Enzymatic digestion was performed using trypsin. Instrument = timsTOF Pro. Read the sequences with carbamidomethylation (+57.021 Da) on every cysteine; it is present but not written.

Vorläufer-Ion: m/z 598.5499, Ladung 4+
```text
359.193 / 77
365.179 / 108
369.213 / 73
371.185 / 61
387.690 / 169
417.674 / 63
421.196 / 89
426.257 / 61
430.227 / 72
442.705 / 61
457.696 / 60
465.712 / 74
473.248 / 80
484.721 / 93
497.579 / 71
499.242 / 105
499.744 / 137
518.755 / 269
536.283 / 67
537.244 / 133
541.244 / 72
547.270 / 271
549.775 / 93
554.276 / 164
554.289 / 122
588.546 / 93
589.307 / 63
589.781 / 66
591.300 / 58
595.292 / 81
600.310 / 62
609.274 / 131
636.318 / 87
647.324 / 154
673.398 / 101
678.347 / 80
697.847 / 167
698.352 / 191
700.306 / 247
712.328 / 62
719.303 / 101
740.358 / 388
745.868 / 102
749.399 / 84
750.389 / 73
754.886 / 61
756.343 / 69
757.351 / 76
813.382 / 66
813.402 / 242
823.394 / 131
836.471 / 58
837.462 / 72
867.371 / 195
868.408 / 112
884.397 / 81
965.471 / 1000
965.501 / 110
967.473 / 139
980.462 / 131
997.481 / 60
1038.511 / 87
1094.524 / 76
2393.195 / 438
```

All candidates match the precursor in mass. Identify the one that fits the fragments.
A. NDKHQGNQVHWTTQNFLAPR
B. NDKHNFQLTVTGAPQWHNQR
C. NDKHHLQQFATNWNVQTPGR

Which one? B, NDKHNFQLTVTGAPQWHNQR. The b and y ion matches total 0 for A, 17 for B and 0 for C.

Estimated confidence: 99%
Fragment ions:
554.276 y4
740.358 y5
868.408 y6
965.471 y7
518.755 y8²⁺
547.270 y9²⁺
365.179 y9³⁺
647.324 y11²⁺
697.847 y12²⁺
609.274 b5
756.343 b6
884.397 b7
442.705 b7²⁺
997.481 b8
499.242 b8²⁺
549.775 b9²⁺
678.347 b12²⁺
537.244 y4-NH3
745.868 y13-NH3²⁺
867.371 b7-NH3
980.462 b8-NH3
359.193 internal TVTG
698.352 y12²⁺ isotope